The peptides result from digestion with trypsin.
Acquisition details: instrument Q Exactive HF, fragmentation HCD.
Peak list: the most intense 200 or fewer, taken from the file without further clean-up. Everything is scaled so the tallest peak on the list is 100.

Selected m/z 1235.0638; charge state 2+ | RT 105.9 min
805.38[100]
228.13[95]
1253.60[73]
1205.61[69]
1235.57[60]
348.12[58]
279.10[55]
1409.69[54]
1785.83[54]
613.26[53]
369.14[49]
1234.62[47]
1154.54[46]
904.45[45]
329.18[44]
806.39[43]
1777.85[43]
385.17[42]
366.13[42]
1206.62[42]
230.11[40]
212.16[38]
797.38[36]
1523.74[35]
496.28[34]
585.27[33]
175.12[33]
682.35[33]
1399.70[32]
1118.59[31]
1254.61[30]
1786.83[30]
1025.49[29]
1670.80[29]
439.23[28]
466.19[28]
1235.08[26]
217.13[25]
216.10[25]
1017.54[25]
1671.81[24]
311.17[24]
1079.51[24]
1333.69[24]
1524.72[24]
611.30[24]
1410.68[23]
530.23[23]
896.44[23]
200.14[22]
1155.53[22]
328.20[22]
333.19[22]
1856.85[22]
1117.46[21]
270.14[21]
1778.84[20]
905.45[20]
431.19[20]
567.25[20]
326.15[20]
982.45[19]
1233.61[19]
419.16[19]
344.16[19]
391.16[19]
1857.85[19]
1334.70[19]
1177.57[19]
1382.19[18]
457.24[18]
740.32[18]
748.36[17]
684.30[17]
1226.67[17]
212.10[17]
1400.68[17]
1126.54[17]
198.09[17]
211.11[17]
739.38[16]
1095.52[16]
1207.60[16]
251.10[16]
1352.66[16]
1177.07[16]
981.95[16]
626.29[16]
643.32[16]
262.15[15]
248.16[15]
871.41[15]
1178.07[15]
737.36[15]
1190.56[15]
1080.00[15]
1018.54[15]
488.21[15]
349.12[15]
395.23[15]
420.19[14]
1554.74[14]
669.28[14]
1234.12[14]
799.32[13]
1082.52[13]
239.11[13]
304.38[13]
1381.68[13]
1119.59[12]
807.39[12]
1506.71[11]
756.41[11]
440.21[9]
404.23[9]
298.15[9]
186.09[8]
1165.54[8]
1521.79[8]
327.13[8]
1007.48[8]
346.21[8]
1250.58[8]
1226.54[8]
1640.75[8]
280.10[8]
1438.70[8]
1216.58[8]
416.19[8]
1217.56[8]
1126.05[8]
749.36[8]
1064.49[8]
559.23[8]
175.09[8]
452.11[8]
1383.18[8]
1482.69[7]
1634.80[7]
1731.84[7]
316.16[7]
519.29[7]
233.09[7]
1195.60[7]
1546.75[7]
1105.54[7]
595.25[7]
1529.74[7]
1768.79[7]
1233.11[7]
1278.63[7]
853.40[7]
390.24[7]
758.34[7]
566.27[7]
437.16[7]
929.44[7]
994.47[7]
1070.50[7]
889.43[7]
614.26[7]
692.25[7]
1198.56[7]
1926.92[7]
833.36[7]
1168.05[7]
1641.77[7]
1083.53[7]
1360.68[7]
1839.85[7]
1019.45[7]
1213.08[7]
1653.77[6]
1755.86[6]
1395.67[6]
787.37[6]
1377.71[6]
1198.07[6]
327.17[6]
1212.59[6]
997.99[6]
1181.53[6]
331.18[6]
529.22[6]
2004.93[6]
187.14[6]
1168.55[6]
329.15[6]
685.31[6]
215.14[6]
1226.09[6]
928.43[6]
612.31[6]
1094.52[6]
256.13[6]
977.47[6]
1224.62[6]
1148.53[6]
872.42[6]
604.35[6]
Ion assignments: 175.12 -> y1, 262.15 -> y2, 316.16 -> int PFA, 369.14 -> b4, 390.24 -> y3, 431.19 -> int PFAD, 466.19 -> b5, 519.29 -> y4, 585.27 -> a6, 595.25 -> b6-H2O, 613.26 -> b6, 614.26 -> b6+i, 682.35 -> y5, 684.30 -> b7, 797.38 -> y6, 799.32 -> b8, 896.44 -> y7, 1007.48 -> y8-H2O, 1025.49 -> y8, 1070.50 -> y19-H2O(2+), 1079.51 -> y19(2+), 1080.00 -> y19(2+)+i, 1117.46 -> b11, 1154.54 -> y9, 1155.53 -> y9+i, 1253.60 -> y10, 1254.61 -> y10+i, 1352.66 -> y11, 1409.69 -> y12, 1506.71 -> y13-NH3, 1523.74 -> y13, 1653.77 -> y14-NH3, 1670.80 -> y14, 1671.81 -> y14+i, 1768.79 -> y15-NH3, 1785.83 -> y15, 1786.83 -> y15+i, 1839.85 -> y16-NH3, 1856.85 -> y16, 1857.85 -> y16+i
Possible identities:
* VN[Ammonia-loss]DGPFADFNGVVEEVDYEKSR (moderate, 70%)
* another sequence or form (very weak, 30%)